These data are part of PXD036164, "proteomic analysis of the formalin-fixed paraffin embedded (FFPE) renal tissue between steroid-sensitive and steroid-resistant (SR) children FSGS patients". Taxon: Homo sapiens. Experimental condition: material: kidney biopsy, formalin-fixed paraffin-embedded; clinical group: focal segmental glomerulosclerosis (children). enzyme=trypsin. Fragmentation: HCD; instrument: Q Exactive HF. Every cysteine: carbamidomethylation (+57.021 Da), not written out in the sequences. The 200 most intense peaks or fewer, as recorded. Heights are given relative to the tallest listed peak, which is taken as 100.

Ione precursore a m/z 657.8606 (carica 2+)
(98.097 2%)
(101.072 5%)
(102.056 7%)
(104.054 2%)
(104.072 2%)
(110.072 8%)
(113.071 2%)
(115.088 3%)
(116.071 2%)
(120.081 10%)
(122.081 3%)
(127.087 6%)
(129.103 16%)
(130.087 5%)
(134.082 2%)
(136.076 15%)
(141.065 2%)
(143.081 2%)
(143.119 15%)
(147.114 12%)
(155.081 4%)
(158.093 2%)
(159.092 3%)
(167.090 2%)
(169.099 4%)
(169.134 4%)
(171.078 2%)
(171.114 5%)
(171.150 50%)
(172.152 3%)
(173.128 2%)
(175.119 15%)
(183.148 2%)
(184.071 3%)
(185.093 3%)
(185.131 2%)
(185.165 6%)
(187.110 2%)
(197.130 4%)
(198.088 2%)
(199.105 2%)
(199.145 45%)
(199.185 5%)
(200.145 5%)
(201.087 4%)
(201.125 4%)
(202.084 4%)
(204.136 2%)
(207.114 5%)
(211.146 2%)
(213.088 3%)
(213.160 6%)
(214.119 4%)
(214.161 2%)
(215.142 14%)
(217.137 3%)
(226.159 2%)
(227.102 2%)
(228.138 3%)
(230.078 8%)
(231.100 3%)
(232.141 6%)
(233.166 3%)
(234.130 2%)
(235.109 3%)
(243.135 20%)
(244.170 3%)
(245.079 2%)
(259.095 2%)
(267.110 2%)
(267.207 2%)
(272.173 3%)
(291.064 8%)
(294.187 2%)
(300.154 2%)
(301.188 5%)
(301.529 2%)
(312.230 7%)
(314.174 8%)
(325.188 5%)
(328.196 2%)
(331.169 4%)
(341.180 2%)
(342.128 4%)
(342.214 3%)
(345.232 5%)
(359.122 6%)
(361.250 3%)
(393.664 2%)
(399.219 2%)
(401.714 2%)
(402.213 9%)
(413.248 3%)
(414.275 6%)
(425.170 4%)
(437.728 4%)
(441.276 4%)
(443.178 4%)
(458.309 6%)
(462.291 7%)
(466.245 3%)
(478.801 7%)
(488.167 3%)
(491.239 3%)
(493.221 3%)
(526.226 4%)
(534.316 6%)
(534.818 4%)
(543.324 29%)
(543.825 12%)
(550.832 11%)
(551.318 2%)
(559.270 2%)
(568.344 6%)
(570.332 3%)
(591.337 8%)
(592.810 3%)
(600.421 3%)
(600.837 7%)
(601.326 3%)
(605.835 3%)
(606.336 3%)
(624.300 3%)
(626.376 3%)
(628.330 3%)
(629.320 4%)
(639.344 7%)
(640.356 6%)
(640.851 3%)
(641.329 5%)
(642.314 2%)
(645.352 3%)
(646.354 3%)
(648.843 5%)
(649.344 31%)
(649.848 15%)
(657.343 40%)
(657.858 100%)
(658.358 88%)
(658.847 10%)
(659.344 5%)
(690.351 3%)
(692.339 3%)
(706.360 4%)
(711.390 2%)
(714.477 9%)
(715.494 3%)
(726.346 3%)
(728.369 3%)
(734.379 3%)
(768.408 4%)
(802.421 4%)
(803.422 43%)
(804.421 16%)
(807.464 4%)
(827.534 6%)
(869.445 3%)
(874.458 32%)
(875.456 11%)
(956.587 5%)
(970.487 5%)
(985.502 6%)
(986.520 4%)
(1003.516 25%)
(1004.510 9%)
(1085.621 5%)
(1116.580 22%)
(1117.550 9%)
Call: NDEELNK(+14.02)LLGR
Confidence in the match: 0.85
Modifications: methylation on K7
Molecular formula: C55H95N17O20
Monoisotopic mass: 1313.6939 Da
Error: +9.7 ppm
Share of listed intensity explained: 33%
Bond coverage: 10 of 10
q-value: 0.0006
Precursor neutral mass: 1313.707 Da
Order taken from the database: none
Interpreted peaks:
Imm-E 102.056
y1-NH3 158.093
y1 175.119
a2 202.084
b2 230.078
y2 232.141
y3-NH3 328.196
y3 345.232
b3 359.122
y7++ 414.275
y4-NH3 441.276
y4 458.309
y8++ 478.801
b4 488.167
y9-H2O++ 534.316
y9-H2O++ isotope 534.818
y9++ 543.324
y9++ isotope 543.825
y5 600.421
y10++ 600.837
p-H2O++ 648.843
p-NH3++ 649.344
p-NH3++ isotope 649.848
p++ 657.858
p++ isotope 658.358
y6 714.477
y7 827.534
y8 956.587
b8 970.487
y9 1085.621